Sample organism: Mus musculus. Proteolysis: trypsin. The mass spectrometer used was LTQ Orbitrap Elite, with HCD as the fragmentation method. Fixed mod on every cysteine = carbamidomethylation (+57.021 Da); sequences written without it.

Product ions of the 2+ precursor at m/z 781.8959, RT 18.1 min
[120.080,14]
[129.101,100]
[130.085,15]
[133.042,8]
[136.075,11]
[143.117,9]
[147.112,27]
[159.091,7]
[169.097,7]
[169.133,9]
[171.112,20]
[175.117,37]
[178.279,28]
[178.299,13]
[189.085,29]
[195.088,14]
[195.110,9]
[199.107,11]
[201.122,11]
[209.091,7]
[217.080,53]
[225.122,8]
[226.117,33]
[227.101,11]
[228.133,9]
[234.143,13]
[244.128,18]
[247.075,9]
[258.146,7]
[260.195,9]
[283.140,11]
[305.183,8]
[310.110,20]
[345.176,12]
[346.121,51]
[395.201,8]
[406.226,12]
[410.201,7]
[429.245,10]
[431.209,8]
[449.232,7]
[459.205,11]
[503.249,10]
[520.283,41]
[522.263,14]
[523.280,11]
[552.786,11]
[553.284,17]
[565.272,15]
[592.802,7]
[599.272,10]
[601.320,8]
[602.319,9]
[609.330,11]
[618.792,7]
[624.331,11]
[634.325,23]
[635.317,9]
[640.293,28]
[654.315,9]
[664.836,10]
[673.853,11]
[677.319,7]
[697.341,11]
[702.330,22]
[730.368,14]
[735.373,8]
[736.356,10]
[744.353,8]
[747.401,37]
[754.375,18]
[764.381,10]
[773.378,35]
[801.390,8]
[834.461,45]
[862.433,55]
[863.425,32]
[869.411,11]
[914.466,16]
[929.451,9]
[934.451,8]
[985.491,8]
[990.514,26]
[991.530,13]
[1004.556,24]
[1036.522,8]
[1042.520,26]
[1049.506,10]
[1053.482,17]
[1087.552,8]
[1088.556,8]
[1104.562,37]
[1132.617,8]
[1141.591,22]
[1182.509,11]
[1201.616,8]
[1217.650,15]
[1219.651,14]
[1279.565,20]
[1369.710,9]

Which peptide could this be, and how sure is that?
  SEELNKDLNPFTR - 0.99

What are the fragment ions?
120.080: immonium F; 175.117: y1; 189.085: a2; 217.080: b2; 346.121: b3; 431.209: a4; 459.205: b4; 520.283: y4; 552.786: y9²⁺; 609.330: y10²⁺; 634.325: y5; 673.853: y11²⁺; 747.401: y6; 773.378: prec-NH3²⁺; 862.433: y7; 929.451: b8; 1087.552: y9-NH3; 1088.556: y9-NH3+i; 1104.562: y9; 1217.650: y10

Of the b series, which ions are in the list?
b2, b3, b4 and b8.

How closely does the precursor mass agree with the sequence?
m/z (calc) = 781.8941; error = +2.3 ppm.

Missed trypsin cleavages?
n = 1; after K6.

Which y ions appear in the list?
y1, y4, y5, y6, y7, y9, y10 and y11.